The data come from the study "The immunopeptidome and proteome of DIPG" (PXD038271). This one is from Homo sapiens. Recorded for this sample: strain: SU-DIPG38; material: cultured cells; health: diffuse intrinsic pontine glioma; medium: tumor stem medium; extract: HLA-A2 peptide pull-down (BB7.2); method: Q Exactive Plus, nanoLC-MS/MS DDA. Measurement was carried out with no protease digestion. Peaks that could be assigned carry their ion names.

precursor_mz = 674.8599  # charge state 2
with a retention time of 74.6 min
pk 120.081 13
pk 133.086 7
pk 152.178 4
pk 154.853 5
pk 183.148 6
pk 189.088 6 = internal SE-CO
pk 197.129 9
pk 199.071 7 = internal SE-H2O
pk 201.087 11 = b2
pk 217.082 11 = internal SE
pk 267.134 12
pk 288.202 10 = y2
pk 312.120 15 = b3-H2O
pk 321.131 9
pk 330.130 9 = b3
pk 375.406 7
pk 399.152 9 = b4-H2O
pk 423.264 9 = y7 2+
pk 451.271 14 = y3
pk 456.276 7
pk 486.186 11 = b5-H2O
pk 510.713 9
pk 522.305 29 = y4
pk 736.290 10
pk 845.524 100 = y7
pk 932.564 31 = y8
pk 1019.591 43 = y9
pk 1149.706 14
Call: [Acetyl]-ASESSPLLAYRL [99%]
PTMs: acetylation on the N-terminus; Monoisotopic mass: 1347.7034 Da; Error: +1.3 ppm; Explained intensity: 74%; Bonds covered: 7 of 11; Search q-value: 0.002; Protein's organism: Homo sapiens